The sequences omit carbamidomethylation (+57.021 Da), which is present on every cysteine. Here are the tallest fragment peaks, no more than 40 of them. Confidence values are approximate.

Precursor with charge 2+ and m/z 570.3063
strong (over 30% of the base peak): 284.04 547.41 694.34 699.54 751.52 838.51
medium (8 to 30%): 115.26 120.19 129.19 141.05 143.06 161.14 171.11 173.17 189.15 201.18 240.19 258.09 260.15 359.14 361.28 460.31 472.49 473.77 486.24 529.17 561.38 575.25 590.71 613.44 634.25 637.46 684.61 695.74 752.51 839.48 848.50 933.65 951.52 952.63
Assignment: STLSGFSVVSR
Estimated probability: 0.99
Mods: none
Formula: C49H82N14O17
Precursor error: -0.2 ppm
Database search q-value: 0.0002
Fragment ions:
- 120.19: imm(F)
- 161.14: a2
- 171.11: b2-H2O
- 189.15: b2
- 361.28: y3
- 460.31: y4
- 547.41: y5
- 561.38: parent-H2O++
- 575.25: b6-H2O
- 694.34: y6
- 751.52: y7
- 752.51: y7 13C
- 838.51: y8
- 839.48: y8 13C
- 951.52: y9

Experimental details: Sampled organism(s): Methylorubrum extorquens PA1. Recorded for this sample: strain: PA1; material: bacterial cells; setting: in planta (Arabidopsis thaliana phyllosphere). Proteins were digested with trypsin. Note that the data were acquired on Orbitrap Fusion with HCD fragmentation. MS2 resolution: low (0.5 m/z tolerance).